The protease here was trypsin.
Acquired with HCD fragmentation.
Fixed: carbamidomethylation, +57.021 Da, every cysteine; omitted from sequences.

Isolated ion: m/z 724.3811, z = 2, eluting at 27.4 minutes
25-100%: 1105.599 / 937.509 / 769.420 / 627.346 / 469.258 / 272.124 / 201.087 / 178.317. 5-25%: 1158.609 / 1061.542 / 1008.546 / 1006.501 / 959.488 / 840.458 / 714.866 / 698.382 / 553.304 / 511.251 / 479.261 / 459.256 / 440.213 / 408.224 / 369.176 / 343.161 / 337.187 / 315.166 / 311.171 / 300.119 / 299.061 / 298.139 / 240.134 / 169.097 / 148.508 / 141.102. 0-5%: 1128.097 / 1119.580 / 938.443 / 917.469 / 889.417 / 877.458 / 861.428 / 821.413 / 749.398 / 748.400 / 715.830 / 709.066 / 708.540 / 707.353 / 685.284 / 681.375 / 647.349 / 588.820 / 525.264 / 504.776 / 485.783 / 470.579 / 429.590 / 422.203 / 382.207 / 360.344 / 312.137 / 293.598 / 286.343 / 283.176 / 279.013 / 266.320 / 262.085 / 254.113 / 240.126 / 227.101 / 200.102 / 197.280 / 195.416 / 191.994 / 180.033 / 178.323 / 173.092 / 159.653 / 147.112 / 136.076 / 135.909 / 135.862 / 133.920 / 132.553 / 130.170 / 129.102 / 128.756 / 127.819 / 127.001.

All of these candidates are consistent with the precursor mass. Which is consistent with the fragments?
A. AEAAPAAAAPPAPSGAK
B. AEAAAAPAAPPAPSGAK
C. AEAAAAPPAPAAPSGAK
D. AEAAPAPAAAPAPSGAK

D

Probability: 99%
Ion assignments: 129.102 is y1-18, 141.102 is internal AP-28, 147.112 is y1, 169.097 is internal AP, 173.092 is a2, 201.087 is b2, 240.134 is internal AAP, 254.113 is b3-18, 272.124 is b3, 311.171 is internal AAPA, 315.166 is a4, 337.187 is internal APAP, 343.161 is b4, 369.176 is internal EAAP, 408.224 is internal PAPAA, 422.203 is b5-18, 440.213 is b5, 459.256 is y5, 469.258 is y11^2, 479.261 is internal PAPAAA, 504.776 is y12^2, 511.251 is b6, 553.304 is y13^2, 588.820 is y14^2, 627.346 is y7, 698.382 is y8, 769.420 is y9, 821.413 is b10, 840.458 is y10, 937.509 is y11, 1008.546 is y12, 1105.599 is y13